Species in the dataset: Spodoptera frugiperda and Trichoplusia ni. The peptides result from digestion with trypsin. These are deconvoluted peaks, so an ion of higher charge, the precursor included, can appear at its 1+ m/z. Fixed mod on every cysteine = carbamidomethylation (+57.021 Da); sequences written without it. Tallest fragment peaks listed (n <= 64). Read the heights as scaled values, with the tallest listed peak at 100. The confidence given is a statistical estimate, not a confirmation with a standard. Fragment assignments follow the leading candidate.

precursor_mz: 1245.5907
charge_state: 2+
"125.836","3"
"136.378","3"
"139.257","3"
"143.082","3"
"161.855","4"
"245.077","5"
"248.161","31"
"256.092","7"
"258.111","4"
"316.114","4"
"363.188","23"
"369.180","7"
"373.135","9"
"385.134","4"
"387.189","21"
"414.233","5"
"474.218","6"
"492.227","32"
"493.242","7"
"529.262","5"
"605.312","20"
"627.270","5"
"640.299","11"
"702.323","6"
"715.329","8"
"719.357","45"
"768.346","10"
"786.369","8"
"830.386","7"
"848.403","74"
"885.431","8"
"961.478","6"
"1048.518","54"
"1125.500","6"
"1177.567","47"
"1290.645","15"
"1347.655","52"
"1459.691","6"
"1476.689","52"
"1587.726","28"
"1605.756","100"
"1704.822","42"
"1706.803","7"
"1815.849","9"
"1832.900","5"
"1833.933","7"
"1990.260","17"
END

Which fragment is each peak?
[(248.161, "y2"), (363.188, "y3"), (492.227, "y4"), (605.312, "y5"), (719.357, "y6"), (848.403, "y7"), (961.478, "y8"), (1048.518, "y9"), (1177.567, "y10"), (1290.645, "y11"), (1347.655, "y12"), (1476.689, "y13"), (1605.756, "y14"), (1704.822, "y15"), (1832.900, "y16"), (143.082, "b2"), (414.233, "b5"), (529.262, "b6"), (786.369, "b8"), (885.431, "b9"), (474.218, "y4-H2O"), (702.323, "y6-NH3"), (830.386, "y7-H2O"), (1459.691, "y13-NH3"), (1587.726, "y14-H2O"), (1815.849, "y16-NH3"), (640.299, "b7-H2O"), (768.346, "b8-H2O"), (1125.500, "b11-H2O"), (245.077, "DE internal"), (258.111, "EQ internal"), (316.114, "EEG internal"), (373.135, "DEQ internal"), (387.189, "LGTD internal")]

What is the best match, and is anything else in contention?
AALGTDEQVEEGIESIENLEDTK, 99%

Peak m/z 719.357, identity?
The peak at m/z 719.357 is assigned to y6, which represents the last 6 residues (NLEDTK), charge 1+.

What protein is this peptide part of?
DNA replication licensing factor MCM2 (LOC113499445, A0A7E5W5G6, Trichoplusia ni), residues 134 to 156.